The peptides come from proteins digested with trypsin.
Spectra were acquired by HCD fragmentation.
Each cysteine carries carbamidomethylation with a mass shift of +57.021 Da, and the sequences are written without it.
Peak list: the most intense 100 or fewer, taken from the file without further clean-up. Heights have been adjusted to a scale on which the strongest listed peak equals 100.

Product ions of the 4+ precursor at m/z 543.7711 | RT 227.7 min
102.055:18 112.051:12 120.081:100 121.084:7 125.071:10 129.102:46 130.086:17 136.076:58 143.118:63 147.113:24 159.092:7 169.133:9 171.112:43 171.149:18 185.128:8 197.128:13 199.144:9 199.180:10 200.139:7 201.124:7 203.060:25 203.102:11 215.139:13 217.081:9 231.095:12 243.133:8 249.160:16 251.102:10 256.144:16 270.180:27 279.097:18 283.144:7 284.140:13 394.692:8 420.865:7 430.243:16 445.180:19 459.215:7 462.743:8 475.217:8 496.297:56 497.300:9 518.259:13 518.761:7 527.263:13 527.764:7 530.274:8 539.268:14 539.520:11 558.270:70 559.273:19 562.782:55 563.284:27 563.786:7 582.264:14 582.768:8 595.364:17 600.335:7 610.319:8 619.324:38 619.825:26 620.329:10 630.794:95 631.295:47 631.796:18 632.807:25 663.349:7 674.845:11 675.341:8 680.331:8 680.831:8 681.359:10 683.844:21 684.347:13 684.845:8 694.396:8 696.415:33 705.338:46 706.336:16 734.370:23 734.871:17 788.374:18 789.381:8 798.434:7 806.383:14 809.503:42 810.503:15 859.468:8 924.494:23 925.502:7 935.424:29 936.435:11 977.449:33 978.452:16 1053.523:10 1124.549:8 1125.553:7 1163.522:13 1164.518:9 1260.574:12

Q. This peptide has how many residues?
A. Number of residues: 17.

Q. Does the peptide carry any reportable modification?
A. Yes - acetylation on the N-terminus.

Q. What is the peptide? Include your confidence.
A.
- (+42.01)-CLELFTELAEDKENYKK (99%)

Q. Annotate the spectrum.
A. 102.055: Imm-E, 120.081: Imm-F, 121.084: Imm-F isotope, 129.102: y1-H2O, 130.086: y1-NH3, 136.076: Imm-Y, 147.113: y1, 185.128: int. LA, 203.102: int. TE-CO, 215.139: int. LE-CO, 231.095: int. TE, 243.133: int. LE, 445.180: b3, 462.743: y7++, 518.259: y8-H2O++, 518.761: y8-H2O++ isotope, 527.263: y8++, 527.764: y8++ isotope, 539.268: precursor-H2O++++, 539.520: precursor-NH3++++, 562.782: y9++, 563.284: y9++ isotope, 563.786: y9++ 2nd isotope, 610.319: y10-H2O++, 619.324: y10++, 619.825: y10++ isotope, 620.329: y10++ 2nd isotope, 663.349: y5-H2O, 674.845: y11-H2O++, 675.341: y11-H2O++ isotope, 681.359: y5, 683.844: y11++, 684.347: y11++ isotope, 684.845: y11++ 2nd isotope, 705.338: b5, 706.336: b5 isotope, 734.370: y12++, 734.871: y12++ isotope, 788.374: b6-H2O, 789.381: b6-H2O isotope, 806.383: b6, 935.424: b7, 936.435: b7 isotope, 1053.523: y8, 1124.549: y9, 1125.553: y9 isotope

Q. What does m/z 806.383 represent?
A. The identity of the m/z 806.383 peak is b6: the first 6 residues (CLELFT), charge 1+.

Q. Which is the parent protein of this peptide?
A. Heat shock protein HSP 90-alpha (HSP90AA1, P07900), residues 420 to 436.

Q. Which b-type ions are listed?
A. b3, b5, b6 and b7.

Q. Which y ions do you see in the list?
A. y1, y5, y7, y8, y9, y10, y11 and y12.